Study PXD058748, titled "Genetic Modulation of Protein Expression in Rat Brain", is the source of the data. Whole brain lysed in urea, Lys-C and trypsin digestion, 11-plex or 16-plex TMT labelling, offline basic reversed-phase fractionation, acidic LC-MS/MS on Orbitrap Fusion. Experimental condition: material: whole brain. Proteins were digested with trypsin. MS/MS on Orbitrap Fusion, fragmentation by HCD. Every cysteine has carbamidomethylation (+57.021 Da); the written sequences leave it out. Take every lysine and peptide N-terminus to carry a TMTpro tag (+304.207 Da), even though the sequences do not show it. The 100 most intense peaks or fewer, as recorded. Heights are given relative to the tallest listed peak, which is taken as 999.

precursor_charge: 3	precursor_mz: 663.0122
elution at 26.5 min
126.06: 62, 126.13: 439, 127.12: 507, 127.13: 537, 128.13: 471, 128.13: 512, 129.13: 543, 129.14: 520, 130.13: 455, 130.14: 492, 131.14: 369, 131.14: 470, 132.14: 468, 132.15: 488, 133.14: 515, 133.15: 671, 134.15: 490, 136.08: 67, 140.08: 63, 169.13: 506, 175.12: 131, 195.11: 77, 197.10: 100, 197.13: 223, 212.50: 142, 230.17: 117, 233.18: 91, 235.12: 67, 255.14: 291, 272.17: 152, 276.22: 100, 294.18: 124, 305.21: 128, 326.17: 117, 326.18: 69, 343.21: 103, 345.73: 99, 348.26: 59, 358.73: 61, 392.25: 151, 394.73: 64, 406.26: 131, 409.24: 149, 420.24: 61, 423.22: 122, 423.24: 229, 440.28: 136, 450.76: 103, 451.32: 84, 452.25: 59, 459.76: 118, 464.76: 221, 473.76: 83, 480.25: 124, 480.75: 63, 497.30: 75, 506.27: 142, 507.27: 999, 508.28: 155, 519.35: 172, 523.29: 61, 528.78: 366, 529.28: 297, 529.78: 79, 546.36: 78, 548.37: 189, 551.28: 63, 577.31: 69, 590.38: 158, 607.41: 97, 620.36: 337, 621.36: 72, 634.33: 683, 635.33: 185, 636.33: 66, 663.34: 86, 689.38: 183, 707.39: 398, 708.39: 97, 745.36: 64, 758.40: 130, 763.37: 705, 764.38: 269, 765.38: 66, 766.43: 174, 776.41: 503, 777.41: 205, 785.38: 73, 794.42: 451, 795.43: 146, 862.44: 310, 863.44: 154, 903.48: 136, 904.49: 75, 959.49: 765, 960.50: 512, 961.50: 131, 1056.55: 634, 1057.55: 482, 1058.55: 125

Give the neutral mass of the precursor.
1986.015 Da, obtained as 3 × (m/z − 1.00728).

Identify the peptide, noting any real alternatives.
SDISSHPPVEGAYAPR
Estimated confidence: 99%
Also possible: none

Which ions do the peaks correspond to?
reporter	126.13
reporter	127.12
reporter	127.13
reporter	128.13
reporter	128.13
reporter	129.13
reporter	129.14
reporter	130.13
reporter	130.14
reporter	131.14
reporter	131.14
reporter	132.14
reporter	132.15
reporter	133.14
reporter	133.15
reporter	134.15
immonium Y	136.08
int(PV-CO)	169.13
y1	175.12
int(PP)	195.11
int(PV)	197.13
int(HP)	235.12
y2-NH3	255.14
y2	272.17
int(PPV)	294.18
whole tag	305.21
int(PVE)	326.17
y3-NH3	326.18
y3	343.21
b1	392.25
int(PPVE)	423.22
y9++	480.25
y9++ iso1	480.75
y4	506.27
b2	507.27
b2 iso1	508.28
y10++	528.78
y10++ iso1	529.28
y10++ iso2	529.78
int(PPVEGA)	551.28
y5	577.31
b3	620.36
b3 iso1	621.36
y6	634.33
y6 iso1	635.33
y6 iso2	636.33
b4-H2O	689.38
b4	707.39
b4 iso1	708.39
y7-H2O	745.36
y7	763.37
y7 iso1	764.38
y7 iso2	765.38
a5	766.43
b5-H2O	776.41
b5-H2O iso1	777.41
b5	794.42
b5 iso1	795.43
y8	862.44
y8 iso1	863.44
y9	959.49
y9 iso1	960.50
y9 iso2	961.50
y10	1056.55
y10 iso1	1057.55
y10 iso2	1058.55

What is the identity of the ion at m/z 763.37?
For m/z 763.37, the assignment is y7: the last 7 residues (EGAYAPR), charge 1+.